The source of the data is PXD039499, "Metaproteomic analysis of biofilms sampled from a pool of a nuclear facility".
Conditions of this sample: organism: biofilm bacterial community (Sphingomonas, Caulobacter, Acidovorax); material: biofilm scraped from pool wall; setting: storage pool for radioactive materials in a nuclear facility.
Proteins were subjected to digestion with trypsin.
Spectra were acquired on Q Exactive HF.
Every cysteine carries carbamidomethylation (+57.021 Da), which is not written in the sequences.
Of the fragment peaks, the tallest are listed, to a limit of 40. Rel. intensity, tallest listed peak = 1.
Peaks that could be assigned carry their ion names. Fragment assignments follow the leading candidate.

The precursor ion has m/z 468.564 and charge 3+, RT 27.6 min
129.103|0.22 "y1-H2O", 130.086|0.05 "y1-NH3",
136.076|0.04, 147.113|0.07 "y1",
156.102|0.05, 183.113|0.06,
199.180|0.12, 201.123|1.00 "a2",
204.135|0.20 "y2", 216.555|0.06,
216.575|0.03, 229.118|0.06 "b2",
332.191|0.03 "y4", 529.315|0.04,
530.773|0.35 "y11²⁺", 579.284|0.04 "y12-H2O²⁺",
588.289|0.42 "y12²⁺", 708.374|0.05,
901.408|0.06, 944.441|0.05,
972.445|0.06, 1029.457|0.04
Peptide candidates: {"DLDGLREDASGAGK": 0.90}
Elemental formula: C56H94N18O24 | Calculated mass: 1402.6688 Da | Intensity explained: 79% | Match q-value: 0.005